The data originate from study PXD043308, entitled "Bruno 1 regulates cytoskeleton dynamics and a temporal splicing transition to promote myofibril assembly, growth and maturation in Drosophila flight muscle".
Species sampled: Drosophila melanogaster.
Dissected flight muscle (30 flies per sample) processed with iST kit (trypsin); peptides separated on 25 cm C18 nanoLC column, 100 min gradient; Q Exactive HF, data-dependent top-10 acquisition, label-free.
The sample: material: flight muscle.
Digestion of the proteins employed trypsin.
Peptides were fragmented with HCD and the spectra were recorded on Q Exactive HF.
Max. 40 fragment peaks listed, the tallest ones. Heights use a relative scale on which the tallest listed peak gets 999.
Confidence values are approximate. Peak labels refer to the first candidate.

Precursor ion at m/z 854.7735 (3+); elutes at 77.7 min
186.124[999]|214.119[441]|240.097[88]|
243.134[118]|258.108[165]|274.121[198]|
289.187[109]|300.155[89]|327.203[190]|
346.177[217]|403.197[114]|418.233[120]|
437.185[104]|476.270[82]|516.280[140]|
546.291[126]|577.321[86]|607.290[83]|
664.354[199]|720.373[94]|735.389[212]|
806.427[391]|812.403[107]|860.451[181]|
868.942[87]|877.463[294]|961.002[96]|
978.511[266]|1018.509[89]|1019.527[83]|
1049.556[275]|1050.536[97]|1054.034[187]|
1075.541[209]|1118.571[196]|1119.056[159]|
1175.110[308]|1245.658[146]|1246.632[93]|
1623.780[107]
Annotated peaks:
- y3+, 289.187
- y4+, 418.233
- y5+, 546.291
- y8+, 860.451
- y10+, 1075.541
- y12+, 1245.658
- y16+, 1623.780
- y16++, 812.403
- y17++, 868.942
- y19++, 961.002
- y20++, 1018.509
- y21++, 1054.034
- y22++, 1118.571
- y23++, 1175.110
- b2+, 214.119
- b3+, 327.203
- b10-H2O+, 978.511
- b11-H2O+, 1049.556
- b11-NH3+, 1050.536
- a2+, 186.124
- internal QE-H2O, 240.097
- internal LE, 243.134
- internal QE, 258.108
- internal DAL, 300.155
Top hit: NVLEADALLGAIDGISQSQVQEAAK plus a sodium ion in place of a proton (+21.982 Da), site not determined (0.90)
Neutral mass: 2561.299 Da